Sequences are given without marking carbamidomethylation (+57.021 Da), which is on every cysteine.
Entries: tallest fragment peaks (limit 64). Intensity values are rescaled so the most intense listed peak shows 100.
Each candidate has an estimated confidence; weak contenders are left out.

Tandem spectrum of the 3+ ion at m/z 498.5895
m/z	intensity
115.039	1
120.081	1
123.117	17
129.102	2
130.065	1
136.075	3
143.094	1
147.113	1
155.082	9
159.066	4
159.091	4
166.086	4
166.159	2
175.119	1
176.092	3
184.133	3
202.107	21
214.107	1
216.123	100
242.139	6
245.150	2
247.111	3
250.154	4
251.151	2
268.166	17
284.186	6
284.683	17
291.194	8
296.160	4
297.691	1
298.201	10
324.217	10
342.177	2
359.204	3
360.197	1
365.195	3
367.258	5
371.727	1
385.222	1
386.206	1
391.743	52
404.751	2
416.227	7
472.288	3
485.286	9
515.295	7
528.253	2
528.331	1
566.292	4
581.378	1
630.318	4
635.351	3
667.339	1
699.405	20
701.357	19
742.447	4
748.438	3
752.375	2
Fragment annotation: y(1) +K = 147.11 | y(4) +YQQ = 566.29 | y(5) +W = 752.38 | b(2) +IH = 251.15 | b(3) +N = 365.20 | b(4) +Y = 528.25 | y(1)-H2O = 129.10 | y(3)-H2O = 385.22 | y(3)-NH3 = 386.21 | Imm-Y = 136.08 | Imm-W = 159.09
Hits:
#1 IHNYLTWYQQK, medium, 80%

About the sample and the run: The origin of the sample is Mus musculus. Brain homogenate TRAP with anti-GFP magnetic beads after bead and IgG pre-clearing, KCl washes, Laemmli elution, SDS-PAGE single gel slice, in-gel trypsin/Lys-C digestion, label-free LC-MS/MS on Q Exactive HF-X. Cleaved with trypsin. Fragmentation type: HCD.